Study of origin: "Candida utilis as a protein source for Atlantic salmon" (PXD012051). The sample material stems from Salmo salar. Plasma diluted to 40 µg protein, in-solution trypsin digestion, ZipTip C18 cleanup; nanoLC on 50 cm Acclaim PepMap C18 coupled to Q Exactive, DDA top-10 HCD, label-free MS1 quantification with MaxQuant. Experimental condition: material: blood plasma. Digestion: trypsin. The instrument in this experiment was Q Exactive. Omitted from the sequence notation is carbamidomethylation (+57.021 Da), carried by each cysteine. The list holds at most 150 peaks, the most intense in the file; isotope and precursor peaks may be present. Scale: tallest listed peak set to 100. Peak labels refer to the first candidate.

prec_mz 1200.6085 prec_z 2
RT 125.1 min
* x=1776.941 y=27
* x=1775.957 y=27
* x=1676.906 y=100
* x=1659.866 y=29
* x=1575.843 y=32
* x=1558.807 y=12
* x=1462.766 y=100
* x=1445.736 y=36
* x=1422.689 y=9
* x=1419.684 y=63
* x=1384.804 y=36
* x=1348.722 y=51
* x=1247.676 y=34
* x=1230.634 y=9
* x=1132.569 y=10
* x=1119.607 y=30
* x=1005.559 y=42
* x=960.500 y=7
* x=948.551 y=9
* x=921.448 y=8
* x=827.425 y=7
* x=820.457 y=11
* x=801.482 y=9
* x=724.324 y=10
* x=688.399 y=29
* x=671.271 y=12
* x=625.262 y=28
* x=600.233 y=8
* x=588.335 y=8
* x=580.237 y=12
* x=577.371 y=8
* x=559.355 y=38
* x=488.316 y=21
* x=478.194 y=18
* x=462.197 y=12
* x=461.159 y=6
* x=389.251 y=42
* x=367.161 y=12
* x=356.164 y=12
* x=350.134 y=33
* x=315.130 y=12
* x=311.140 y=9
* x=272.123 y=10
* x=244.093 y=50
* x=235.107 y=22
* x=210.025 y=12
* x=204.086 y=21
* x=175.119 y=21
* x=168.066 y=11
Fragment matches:
175.119  y1
389.251  y3
488.316  y4
559.355  y5
688.399  y6
801.482  y7
948.551  y8
1005.559  y9
1119.607  y10
1247.676  y11
1348.722  y12
1462.766  y13
1575.843  y14
1676.906  y15
1775.957  y16
235.107  b2
350.134  b3
478.194  b4
625.262  b5
724.324  b6
1230.634  y11-NH3
1445.736  y13-NH3
1558.807  y14-NH3
1659.866  y15-NH3
244.093  DQ internal
315.130  ADQ internal
462.197  ADQF internal
Best candidate: YADQFVTLNTQNGFLEAVTLR (almost certain)
Precursor error: -4.0 ppm
Explained intensity: 73%
Protein's organism: Salmo salar
Order taken from the database: Y1-A2, T19-L20